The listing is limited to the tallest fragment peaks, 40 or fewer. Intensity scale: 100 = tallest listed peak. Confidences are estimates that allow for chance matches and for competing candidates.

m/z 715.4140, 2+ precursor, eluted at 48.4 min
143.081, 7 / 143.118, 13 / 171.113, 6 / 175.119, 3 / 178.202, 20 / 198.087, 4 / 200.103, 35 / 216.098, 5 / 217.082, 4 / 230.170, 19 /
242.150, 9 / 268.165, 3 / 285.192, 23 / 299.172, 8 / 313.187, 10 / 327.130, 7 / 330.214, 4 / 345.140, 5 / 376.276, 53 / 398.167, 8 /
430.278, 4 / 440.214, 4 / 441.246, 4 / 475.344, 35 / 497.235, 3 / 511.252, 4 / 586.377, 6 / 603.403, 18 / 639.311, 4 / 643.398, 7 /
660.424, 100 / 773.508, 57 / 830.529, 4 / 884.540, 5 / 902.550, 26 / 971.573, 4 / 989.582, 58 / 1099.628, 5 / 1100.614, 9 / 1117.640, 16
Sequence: AAGLQSEIGQVK(tmt)
Certainty: almost certain, 99%
Mods: a TMT 6/10/11-plex tag on K12
Formula: C59[13C]4H109N16[15N]O20
Monoisotopic mass: 1428.8139 Da
Explained intensity: 91%
Protein match: ELKS/Rab6-interacting/CAST family member 1 (Erc1, Q99MI1)
Residues: 461-472
Taxon: Mus musculus
Precursor neutral mass: 1428.813 Da
Order not shown by the fragments: none
What each peak is: 376.28 (y1); 475.34 (y2); 603.40 (y3); 660.42 (y4); 773.51 (y5); 902.55 (y6); 989.58 (y7); 1117.64 (y8); 143.08 (b2); 200.10 (b3); 313.19 (b4); 441.25 (b5); 586.38 (y3-NH3); 643.40 (y4-NH3); 884.54 (y6-H2O); 971.57 (y7-H2O); 1099.63 (y8-H2O); 1100.61 (y8-NH3); 511.25 (b6-NH3); 639.31 (b7-H2O); 285.19 (a4); 143.12 (int GL-CO); 171.11 (int GL); 198.09 (int QS-H2O); 216.10 (int QS); 217.08 (int SE); 242.15 (int LQ); 299.17 (int GLQ); 327.13 (int QSE-H2O); 345.14 (int QSE); 230.17 (whole tag)

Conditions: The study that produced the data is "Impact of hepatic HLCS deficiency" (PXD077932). Sample species: Mus musculus. The proteins were cleaved with trypsin. The instrument in this experiment was Orbitrap Fusion Lumos; ions were fragmented by HCD.